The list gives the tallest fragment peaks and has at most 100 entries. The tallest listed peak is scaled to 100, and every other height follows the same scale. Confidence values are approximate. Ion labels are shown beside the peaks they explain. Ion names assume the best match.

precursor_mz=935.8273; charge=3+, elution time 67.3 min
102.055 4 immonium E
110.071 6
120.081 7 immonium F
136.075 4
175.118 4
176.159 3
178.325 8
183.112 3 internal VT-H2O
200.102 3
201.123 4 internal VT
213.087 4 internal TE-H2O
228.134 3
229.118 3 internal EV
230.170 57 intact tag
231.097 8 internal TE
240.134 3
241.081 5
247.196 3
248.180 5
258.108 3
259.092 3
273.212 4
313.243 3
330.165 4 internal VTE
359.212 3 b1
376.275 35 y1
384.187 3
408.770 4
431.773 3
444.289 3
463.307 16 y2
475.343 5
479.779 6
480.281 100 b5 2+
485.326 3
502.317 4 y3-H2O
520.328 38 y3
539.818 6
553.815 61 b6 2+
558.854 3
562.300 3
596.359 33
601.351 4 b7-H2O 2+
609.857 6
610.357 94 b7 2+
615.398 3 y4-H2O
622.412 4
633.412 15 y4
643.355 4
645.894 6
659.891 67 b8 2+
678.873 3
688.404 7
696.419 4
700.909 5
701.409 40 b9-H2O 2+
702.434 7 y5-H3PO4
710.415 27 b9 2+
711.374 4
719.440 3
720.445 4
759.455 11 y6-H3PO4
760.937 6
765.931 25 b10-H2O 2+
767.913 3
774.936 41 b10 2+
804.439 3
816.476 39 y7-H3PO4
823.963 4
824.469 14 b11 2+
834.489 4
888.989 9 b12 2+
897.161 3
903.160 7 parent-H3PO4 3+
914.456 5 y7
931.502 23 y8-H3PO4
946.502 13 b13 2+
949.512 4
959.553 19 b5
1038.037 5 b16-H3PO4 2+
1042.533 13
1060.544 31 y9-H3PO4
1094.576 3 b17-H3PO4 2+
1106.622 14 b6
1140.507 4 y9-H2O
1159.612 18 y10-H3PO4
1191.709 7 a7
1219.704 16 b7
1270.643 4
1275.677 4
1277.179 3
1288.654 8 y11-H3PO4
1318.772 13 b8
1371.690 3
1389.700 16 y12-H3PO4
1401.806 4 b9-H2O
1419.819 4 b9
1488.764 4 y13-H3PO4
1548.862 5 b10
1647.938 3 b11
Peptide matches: {"[TMT6plex]-EK[TMT6plex]GADFLVTEVEN[Deamidated]GGS[Phospho]LGSK[TMT6plex]": 0.90}
Calculated mass: 2804.4454 Da; Protein: Pyruvate kinase PKM (Pkm, P52480); Location: 187-206; Precursor neutral mass: 2804.460 Da; Order not fixed by the main ion series: K2-D5, G14-S16

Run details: The material is from Mus musculus. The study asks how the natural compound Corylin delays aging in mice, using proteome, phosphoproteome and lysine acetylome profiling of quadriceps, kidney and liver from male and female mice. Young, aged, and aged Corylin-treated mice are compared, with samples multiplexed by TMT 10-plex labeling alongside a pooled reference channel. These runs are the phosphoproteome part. Conditions of this sample: strain: C57BL/6J; material: quadriceps muscle; extract: TiO2 phosphopeptide enrichment (acetyl-lysine flow-through); sex: female; mixed groups: young, aged, aged + Corylin, pooled reference. The peptides result from digestion with trypsin. Recorded on Orbitrap Fusion Lumos.